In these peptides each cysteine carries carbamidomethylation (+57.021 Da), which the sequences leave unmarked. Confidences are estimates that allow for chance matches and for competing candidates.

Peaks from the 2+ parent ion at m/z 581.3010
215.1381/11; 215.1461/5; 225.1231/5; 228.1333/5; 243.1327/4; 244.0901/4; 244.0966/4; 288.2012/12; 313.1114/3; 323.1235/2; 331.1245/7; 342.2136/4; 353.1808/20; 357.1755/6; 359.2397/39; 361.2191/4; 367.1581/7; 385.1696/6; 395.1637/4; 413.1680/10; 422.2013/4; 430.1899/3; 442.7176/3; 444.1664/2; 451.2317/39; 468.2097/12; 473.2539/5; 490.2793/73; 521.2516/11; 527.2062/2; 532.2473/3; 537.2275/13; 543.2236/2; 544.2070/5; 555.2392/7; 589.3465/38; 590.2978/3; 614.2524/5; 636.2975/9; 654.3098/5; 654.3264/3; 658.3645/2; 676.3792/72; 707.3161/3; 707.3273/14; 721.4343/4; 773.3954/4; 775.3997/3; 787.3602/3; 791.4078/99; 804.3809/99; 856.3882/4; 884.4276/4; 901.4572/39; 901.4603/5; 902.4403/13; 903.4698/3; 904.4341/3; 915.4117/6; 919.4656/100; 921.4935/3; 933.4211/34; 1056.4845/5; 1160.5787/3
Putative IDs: {"EIQDSVMAIR": "near certain, 99%"}
Formula: C48H84N14O17S | Calculated monoisotopic mass: 1160.5860 Da | Intensity explained: 67% | Backbone bonds with an ion: 7 of 9 | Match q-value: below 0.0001 | Protein: Chemotaxis protein CheA (cheAI, A0A0H3C5E9) | Location: 414-423 | Organism: Caulobacter vibrioides
Peaks accounted for:
  215.1381 a_2
  225.1231 b_2-18
  243.1327 b_2
  244.0901 int. QD
  288.2012 y_2
  313.1114 int. QDS-18
  331.1245 int. QDS
  342.2136 y_3-17
  353.1808 b_3-18
  359.2397 y_3
  430.1899 int. QDSV
  451.2317 y_8-18^2
  468.2097 b_4-18
  473.2539 y_4-17
  490.2793 y_4
  555.2392 b_5-18
  589.3465 y_5
  654.3098 b_6-18
  658.3645 y_6-18
  676.3792 y_6
  773.3954 y_7-18
  791.4078 y_7
  856.3882 b_8-18
  901.4572 y_8-18
  902.4403 y_8-17
  919.4656 y_8
Likely also present: NIEPWCVSR/2 at m/z 580.78, with b_2 228.1333, b_3 357.1755, y_3 361.2191, y_4 521.2516, y_5 707.3273, y_6 804.3809, y_7 933.4211

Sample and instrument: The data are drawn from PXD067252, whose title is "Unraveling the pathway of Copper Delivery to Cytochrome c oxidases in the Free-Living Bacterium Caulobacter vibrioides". Source organism: Caulobacter vibrioides NA1000. Conditions of this sample: strain: NA1000; material: whole cells. The peptides come from proteins digested with trypsin. Note that the instrument was timsTOF Pro.